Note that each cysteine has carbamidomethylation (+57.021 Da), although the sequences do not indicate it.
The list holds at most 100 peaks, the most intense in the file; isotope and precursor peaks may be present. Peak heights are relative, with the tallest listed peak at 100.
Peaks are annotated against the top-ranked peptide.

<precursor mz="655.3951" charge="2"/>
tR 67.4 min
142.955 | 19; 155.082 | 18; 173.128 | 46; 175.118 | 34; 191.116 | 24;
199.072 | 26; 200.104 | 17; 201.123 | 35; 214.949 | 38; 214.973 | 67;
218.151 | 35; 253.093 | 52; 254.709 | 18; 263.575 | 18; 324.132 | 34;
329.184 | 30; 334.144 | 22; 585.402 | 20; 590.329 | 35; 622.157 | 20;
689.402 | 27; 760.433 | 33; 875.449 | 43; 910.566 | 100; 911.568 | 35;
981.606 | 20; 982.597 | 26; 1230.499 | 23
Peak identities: 175.118 [y1], 585.402 [y5], 910.566 [y8], 981.606 [y9], 201.123 [b2], 329.184 [b3], 173.128 [a2], 911.568 [y8 iso1]
First choice: SLQAPLDVLVVR
Posterior probability: 0.90
Mods: none; Molecular formula: C59H104N16O17; Theoretical neutral mass: 1308.7765 Da; Precursor mass error: -0.7 ppm; Matched intensity: 35%; Cleavages seen: 5 of 11; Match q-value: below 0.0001; Neutral mass: 1308.776 Da

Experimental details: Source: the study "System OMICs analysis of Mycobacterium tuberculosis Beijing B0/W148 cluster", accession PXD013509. The sample under study is from Mycobacterium tuberculosis. Conditions of this sample: material: cells; medium: Middlebrook 7H9 with OADC; extract: whole-cell lysate, in-gel trypsin digest. The proteins underwent trypsin digestion. Mass spectrometer: Q Exactive.